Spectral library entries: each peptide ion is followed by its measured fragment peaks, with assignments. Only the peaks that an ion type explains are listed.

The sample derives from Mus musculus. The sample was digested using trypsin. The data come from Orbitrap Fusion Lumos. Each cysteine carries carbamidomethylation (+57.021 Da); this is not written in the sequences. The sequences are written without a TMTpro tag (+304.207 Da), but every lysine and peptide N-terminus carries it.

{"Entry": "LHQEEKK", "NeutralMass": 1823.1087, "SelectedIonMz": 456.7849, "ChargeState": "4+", "x": [101.071,102.055,110.072,230.115,258.112,266.126,278.185,305.216,342.213,390.306,406.733,418.301,442.318,451.321,471.262,506.838,527.368,555.361,562.353,571.360,626.875,635.389,683.415,941.503], "rel": [16,6,100,2,2,4,8,31,9,27,4,74,7,20,2,11,8,27,3,8,6,8,4,3], "ion": ["imm. Q","imm. E","imm. H","int. QE-28","int. QE","int. HQ","b2^2+","tag ion","b3^2+","a1","b4^2+","b1","y2^2+","y1","b5^2+","y3^2+","a2","b2","y4-18^2+","y4^2+","y5-17^2+","y5^2+","b3","b5"]}
Match confidence: 0.98